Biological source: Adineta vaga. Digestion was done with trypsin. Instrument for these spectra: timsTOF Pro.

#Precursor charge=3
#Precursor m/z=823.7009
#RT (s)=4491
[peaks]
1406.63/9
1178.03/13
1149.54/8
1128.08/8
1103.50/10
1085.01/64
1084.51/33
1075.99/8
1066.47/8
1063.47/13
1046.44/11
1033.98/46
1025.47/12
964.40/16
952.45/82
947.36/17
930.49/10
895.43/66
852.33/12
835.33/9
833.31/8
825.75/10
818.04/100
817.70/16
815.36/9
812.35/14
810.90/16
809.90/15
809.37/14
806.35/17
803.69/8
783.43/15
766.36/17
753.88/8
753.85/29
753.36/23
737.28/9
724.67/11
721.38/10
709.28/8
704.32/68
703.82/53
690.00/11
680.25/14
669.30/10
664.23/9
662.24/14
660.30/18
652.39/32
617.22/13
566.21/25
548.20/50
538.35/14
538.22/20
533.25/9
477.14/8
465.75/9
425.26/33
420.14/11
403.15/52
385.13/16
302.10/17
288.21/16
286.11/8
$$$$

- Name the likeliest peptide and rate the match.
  {"N[Deamidated]GETYNGNLVSC[Carbamidomethyl]DNFMNIHLR": "95%"}

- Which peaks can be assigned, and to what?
  288.21 y2, 425.26 y3, 538.35 y4, 652.39 y5, 783.43 y6, 930.49 y7, 465.75 y7++, 660.30 y10++, 1406.63 y11, 703.82 y11++, 753.36 y12++, 809.90 y13++, 895.43 y15++, 952.45 y16++, 1033.98 y17++, 1084.51 y18++, 766.36 y19+++, 302.10 b3, 403.15 b4, 566.21 b5, 680.25 b6, 737.28 b7, 964.40 b9, 1063.47 b10, 1025.47 y17-NH3++, 1075.99 y18-NH3++, 385.13 b4-H2O, 548.20 b5-H2O, 662.24 b6-H2O, 833.31 b8-H2O, 947.36 b9-NH3, 1046.44 b10-NH3, 538.22 a5, 709.28 a7, 817.70 parent-H2O+++, 818.04 parent-NH3+++, 286.11 int(NGN), 477.14 int(SC[Carbamidomethyl]DN), 704.32 y11++ M+1, 1085.01 y18++ M+1